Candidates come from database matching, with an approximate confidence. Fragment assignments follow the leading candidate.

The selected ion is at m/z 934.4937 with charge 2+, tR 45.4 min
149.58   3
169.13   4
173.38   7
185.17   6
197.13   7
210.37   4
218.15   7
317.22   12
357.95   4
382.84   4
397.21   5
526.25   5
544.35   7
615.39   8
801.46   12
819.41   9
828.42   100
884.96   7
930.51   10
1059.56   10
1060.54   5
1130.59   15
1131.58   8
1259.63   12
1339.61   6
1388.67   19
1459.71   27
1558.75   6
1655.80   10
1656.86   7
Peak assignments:
169.13,internal PV-CO
185.17,a2
197.13,internal PV
218.15,y2
317.22,y3
397.21,internal PVAQ(+0.98)
526.25,internal PVAQ(+0.98)E
544.35,y5
615.39,y6
801.46,y7
819.41,y15-H2O²⁺
828.42,y15²⁺
884.96,y16²⁺
930.51,y8
1059.56,y9
1130.59,y10
1259.63,y11
1388.67,y12
1459.71,y13
1558.75,y14
1655.80,y15
Leading candidate: VLPVAQ(+0.98)EAEEWANIVAK (prob. 99%)
Mods: deamidation on Q6
Formula: C85H134N20O27
Precursor mass error: +0.1 ppm
Share of listed intensity explained: 86%
Species: Ferrimicrobium acidiphilum
Order taken from the database: N13-I14, A16-K17

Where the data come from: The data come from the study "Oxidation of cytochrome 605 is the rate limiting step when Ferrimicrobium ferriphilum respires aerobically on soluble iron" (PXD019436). Sample organism: Ferrimicrobium acidiphilum DSM 19497. Conditions of this sample: strain: DSM 19497; material: cells. Digest: trypsin. Fragmentation: HCD; instrument: Orbitrap Fusion.